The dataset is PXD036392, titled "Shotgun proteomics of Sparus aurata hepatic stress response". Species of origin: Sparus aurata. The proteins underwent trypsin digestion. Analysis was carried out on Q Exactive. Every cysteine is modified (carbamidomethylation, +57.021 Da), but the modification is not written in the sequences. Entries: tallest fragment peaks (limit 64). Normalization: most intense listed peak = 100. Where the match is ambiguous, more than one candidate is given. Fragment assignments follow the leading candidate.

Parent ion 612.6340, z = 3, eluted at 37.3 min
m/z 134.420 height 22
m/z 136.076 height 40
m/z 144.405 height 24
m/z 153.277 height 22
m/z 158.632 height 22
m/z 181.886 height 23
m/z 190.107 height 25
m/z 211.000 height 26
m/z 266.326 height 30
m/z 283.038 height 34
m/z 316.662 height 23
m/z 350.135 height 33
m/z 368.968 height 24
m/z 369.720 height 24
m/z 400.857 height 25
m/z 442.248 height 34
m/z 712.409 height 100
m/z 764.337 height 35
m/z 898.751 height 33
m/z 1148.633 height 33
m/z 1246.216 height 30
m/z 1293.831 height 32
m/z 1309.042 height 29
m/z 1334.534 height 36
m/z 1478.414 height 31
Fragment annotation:
y7	712.41
b5	764.34
immonium Y	136.08
First choice: REYWENVM(ox)PASGRPK
P(correct): 0.60
Also possible: none of these, probability 0.40